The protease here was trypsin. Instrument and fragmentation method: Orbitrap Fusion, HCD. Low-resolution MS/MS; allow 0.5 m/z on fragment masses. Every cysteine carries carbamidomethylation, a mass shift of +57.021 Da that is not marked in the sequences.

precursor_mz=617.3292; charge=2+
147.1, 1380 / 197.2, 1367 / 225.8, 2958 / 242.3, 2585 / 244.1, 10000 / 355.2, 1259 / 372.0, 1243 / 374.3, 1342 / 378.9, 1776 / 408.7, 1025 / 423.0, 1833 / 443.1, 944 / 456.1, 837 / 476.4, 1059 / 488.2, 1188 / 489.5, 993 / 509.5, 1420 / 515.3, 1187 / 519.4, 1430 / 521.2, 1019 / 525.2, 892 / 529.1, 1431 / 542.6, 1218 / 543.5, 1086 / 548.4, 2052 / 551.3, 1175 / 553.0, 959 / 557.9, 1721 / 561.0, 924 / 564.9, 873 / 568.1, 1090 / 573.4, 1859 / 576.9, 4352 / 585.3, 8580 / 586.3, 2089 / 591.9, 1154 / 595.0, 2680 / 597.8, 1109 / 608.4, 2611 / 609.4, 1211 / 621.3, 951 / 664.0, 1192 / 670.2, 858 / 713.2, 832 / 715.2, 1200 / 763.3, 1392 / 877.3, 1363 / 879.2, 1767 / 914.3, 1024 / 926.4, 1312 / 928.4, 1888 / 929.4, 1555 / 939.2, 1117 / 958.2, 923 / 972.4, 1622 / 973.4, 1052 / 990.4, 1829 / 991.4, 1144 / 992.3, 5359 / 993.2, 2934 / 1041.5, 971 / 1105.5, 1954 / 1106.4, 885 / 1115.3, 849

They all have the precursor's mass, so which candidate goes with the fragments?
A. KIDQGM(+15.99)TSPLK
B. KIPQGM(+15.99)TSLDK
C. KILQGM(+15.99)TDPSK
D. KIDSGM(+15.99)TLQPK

Choose D, KIDSGM(+15.99)TLQPK. Match counts for b and y ions: 8 for A, 6 for B, 7 for C and 10 for D.

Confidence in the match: 99%
Annotation: 147.1 y1, 244.1 y2, 586.3 y5, 877.3 y8, 992.3 y9, 1105.5 y10, 990.4 b9, 355.2 y3-NH3, 972.4 b9-H2O, 608.4 p-H2O++, 991.4 b9 M+1, 993.2 y9 M+1, 1106.4 y10 M+1